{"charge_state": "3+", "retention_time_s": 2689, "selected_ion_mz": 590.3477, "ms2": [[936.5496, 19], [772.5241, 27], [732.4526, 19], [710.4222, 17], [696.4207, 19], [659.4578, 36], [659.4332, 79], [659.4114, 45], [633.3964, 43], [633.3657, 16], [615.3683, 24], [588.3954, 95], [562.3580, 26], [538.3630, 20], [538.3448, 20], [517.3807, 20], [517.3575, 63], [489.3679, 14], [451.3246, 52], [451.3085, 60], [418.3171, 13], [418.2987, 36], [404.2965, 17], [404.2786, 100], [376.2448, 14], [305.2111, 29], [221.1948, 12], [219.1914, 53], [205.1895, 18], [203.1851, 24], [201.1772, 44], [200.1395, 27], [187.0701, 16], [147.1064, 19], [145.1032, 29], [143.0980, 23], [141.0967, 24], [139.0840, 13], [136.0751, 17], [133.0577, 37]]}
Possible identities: {"[iTRAQ8plex]-VLAALADTMQK[iTRAQ8plex]": "secure, 99%"}
Calculated monoisotopic mass: 1768.0378 Da | Error: -9.3 ppm | Explained intensity: 39% | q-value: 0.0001 | Precursor neutral mass: 1768.021 Da | Order taken from the database: A6-T8, M9-Q10
Assignments:
305.2111,cleaved tag
404.2786,b_1
451.3246,y_1
489.3679,a_2
517.3575,b_2
562.3580,y_2-NH3
588.3954,b_3
659.4332,b_4
710.4222,y_3
772.5241,b_5

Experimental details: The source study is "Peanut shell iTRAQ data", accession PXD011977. Sample origin: Arachis hypogaea. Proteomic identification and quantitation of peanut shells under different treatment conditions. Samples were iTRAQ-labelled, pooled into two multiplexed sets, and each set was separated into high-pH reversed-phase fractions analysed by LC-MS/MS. Experimental condition: run type: fraction series; material: shell; extract: high-pH reversed-phase peptide fraction; itraq channels: mixed treatment conditions. The sample was digested using trypsin. Data were collected on TripleTOF 5600.